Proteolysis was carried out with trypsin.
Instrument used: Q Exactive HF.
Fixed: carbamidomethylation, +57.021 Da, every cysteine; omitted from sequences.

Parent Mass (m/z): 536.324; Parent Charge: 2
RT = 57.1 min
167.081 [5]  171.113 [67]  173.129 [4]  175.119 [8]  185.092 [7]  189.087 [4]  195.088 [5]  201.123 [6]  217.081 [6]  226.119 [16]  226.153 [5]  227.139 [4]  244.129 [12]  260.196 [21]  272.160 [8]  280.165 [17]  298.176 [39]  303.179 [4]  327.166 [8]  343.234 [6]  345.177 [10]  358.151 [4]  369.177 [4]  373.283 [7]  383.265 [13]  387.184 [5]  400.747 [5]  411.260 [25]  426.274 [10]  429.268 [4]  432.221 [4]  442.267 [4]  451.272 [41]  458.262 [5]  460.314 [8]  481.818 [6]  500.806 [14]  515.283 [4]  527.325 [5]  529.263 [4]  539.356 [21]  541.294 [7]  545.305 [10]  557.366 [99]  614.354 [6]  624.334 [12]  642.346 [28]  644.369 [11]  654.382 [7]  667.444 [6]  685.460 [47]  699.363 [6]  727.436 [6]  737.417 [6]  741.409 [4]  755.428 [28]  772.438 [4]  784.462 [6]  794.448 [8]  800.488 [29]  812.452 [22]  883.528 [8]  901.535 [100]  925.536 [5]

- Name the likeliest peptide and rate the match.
  AVTDKPSLIK (very high)

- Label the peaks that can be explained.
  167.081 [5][int(PS-18)]  171.113 [67][b2]  173.129 [4][int(VT-28)]  175.119 [8][none]  185.092 [7][int(PS)]  189.087 [4][int(TD-28)]  195.088 [5][none]  201.123 [6][int(VT)]  217.081 [6][int(TD)]  226.119 [16][none]  226.153 [5][int(KP)]  227.139 [4][none]  244.129 [12][int(DK)]  260.196 [21][y2]  272.160 [8][b3]  280.165 [17][int(PSL-18)]  298.176 [39][int(PSL)]  303.179 [4][none]  327.166 [8][int(TDK-18)]  343.234 [6][y6^2]  345.177 [10][int(TDK)]  358.151 [4][none]  369.177 [4][b4-18]  373.283 [7][y3]  383.265 [13][none]  387.184 [5][b4]  400.747 [5][y7^2]  411.260 [25][int(PSLI)]  426.274 [10][int(KPSL)]  429.268 [4][none]  432.221 [4][none]  442.267 [4][y8-18^2]  451.272 [41][y8^2]  458.262 [5][none]  460.314 [8][y4]  481.818 [6][none]  500.806 [14][y9^2]  515.283 [4][b5]  527.325 [5][precursor-18^2]  529.263 [4][none]  539.356 [21][y5-18]  541.294 [7][none]  545.305 [10][none]  557.366 [99][y5]  614.354 [6][none]  624.334 [12][none]  642.346 [28][none]  644.369 [11][none]  654.382 [7][none]  667.444 [6][y6-18]  685.460 [47][y6]  699.363 [6][b7]  727.436 [6][none]  737.417 [6][none]  741.409 [4][none]  755.428 [28][none]  772.438 [4][none]  784.462 [6][a8]  794.448 [8][b8-18]  800.488 [29][y7]  812.452 [22][b8]  883.528 [8][y8-18]  901.535 [100][y8]  925.536 [5][b9]

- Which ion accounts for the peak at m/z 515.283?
  m/z 515.283 represents b5, namely the first 5 residues (AVTDK), charge 1+.

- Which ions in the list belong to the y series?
  y2, y3, y4, y5, y6, y7, y8 and y9.

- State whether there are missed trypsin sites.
  Count: 0.

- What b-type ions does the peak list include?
  b2, b3, b4, b5, b7, b8 and b9.